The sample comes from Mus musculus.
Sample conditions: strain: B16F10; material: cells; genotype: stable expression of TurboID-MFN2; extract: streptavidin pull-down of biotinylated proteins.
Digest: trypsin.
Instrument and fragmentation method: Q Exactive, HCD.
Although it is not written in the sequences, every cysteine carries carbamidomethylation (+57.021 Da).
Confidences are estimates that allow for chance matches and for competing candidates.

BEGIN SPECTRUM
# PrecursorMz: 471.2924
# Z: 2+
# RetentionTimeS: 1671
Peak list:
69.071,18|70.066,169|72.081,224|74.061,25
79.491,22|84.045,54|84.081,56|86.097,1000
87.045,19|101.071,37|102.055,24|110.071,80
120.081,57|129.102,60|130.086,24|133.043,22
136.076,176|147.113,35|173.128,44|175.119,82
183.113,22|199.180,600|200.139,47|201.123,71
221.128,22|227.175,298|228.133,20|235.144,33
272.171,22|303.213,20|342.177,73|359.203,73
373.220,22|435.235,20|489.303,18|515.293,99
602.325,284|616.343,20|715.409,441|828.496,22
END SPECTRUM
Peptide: IIISGVPSR [99%]
Error: -0.3 ppm
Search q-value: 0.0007
Source protein: HMG box transcription factor BBX (Bbx, Q8VBW5)
Precursor neutral mass: 940.570 Da
Order not shown by the fragments: G5-V6, P7-S8
Fragment ions:
immonium P: 70.066
immonium V: 72.081
immonium L/I: 86.097
int(IS-CO): 173.128
y1: 175.119
int(IS-H2O): 183.113
a2: 199.180
int(IS): 201.123
y4-NH3²⁺: 221.128
b2: 227.175
y3-NH3: 342.177
y3: 359.203
y5: 515.293
y6: 602.325
y7: 715.409
y8: 828.496